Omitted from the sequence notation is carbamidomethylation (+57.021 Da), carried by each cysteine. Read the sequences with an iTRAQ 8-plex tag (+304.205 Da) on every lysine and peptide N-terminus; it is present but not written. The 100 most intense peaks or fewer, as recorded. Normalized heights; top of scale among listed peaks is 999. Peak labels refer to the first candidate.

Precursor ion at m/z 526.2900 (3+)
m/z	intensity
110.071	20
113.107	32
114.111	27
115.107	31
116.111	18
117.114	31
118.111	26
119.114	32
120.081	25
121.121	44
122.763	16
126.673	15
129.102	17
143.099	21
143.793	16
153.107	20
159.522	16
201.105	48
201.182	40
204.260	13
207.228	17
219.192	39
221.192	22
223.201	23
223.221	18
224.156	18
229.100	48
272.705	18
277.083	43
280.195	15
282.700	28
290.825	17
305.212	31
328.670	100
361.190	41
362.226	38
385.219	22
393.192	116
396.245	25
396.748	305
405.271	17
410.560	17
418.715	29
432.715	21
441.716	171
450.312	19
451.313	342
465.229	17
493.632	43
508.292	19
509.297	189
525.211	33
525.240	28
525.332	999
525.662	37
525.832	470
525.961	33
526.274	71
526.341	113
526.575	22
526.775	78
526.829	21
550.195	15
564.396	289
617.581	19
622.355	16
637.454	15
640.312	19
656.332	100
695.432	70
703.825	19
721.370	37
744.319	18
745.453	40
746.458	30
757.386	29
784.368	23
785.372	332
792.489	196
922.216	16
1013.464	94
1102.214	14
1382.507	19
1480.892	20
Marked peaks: 113.107 is tag reporter, 114.111 is tag reporter, 115.107 is tag reporter, 116.111 is tag reporter, 117.114 is tag reporter, 118.111 is tag reporter, 119.114 is tag reporter, 121.121 is tag reporter, 201.105 is internal-PM-CO, 229.100 is internal-PM, 277.083 is internal-M(ox)E, 282.700 is y2 2+, 305.212 is intact tag, 362.226 is b1, 396.748 is y4 2+, 451.313 is y1, 509.297 is b2, 564.396 is y2, 656.332 is b3, 695.432 is y3, 721.370 is b4-CH4SO, 785.372 is b4, 792.489 is y4, 1013.464 is b6
Putative peptide: GFM(ox)EPMLK (99%)
Molecular formula: C57[13C]14H117N15[15N]2O18S2 | Precursor error: -8.4 ppm | Matched intensity: 43% | Bond coverage: 7 of 7 | Residues the ladder does not order: none

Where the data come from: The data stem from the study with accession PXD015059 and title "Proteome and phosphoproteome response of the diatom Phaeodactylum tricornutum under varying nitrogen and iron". Sample origin: Phaeodactylum tricornutum. Protease for the digest: trypsin. MS/MS acquired on LTQ Orbitrap Velos.